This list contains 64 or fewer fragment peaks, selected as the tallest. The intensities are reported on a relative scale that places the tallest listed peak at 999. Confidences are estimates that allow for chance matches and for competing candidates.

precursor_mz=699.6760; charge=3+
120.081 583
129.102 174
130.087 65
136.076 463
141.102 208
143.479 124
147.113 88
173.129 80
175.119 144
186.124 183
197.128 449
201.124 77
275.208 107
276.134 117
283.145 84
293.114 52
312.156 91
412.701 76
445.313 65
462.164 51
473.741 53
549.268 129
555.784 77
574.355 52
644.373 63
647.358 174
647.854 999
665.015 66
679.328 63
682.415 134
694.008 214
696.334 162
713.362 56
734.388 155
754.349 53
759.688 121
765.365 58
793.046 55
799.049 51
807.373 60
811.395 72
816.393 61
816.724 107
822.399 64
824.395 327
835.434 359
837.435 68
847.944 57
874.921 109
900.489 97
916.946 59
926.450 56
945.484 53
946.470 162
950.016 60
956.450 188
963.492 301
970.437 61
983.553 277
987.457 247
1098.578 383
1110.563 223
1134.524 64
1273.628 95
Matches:
  K[+57.0215]YEAFQYFQTC[+57.0215]EAVKK: 70%
  [+57.0215]-KYEAFQYFQTC[+57.0215]EAVKK: 20%
These differ only in where the modification sits.
From protein: Mitotic chromosome and X-chromosome-associated protein mix-1 (mix-1, Q09591)
Position in protein: 234-249
Species: Caenorhabditis elegans
Observed mass: 2096.006 Da
Peak labels, taking the likeliest candidate:
147.113 → y(1)+
275.208 → y(2)+
445.313 → y(4)+
574.355 → y(5)+
734.388 → y(6)+
835.434 → y(7)+
963.492 → y(8)+
1110.563 → y(9)+
555.784 → y(9)++
1273.628 → y(10)+
874.921 → y(14)++
956.450 → y(15)++
549.268 → b(4)+
696.334 → b(5)+
824.395 → b(6)+
412.701 → b(6)++
987.457 → b(7)+
1134.524 → b(8)+
129.102 → y(1)-H2O+
130.087 → y(1)-NH3+
945.484 → y(8)-H2O+
946.470 → y(8)-NH3+
473.741 → y(8)-NH3++
807.373 → b(6)-NH3+
970.437 → b(7)-NH3+
276.134 → FQ internal
293.114 → YE internal
462.164 → TC[+57.0215]EA internal
120.081 → imm(F)
136.076 → imm(Y)

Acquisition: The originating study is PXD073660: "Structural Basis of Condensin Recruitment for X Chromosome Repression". The sample was prepared from Caenorhabditis elegans. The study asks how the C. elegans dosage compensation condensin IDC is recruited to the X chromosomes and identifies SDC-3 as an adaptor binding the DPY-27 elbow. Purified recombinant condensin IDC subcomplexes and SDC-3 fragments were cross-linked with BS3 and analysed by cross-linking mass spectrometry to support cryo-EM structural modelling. Digested with trypsin. Which instrument? Orbitrap Ascend.